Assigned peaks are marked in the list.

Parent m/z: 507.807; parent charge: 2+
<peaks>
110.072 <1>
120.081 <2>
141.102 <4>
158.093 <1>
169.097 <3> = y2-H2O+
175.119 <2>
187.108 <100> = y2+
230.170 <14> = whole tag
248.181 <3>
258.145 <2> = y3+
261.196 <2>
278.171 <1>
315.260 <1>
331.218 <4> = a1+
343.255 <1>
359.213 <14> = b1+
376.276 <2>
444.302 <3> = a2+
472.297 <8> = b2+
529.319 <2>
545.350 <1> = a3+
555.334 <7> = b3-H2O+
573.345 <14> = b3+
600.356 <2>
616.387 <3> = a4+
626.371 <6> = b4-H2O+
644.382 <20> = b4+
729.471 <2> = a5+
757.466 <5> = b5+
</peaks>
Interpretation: (tmt)-EITALAPA 99%
Modified residues: a TMT 6/10/11-plex tag on the N-terminus
Theoretical neutral mass: 1013.5960 Da
Cleavages seen: 6 of 7
Neutral mass: 1013.599 Da
Cleavage: one end was not made by the enzyme

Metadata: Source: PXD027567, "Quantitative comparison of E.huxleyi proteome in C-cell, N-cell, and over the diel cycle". Sample origin: Emiliania huxleyi. Proteins were subjected to digestion with trypsin. Acquisition: HCD on Q Exactive HF.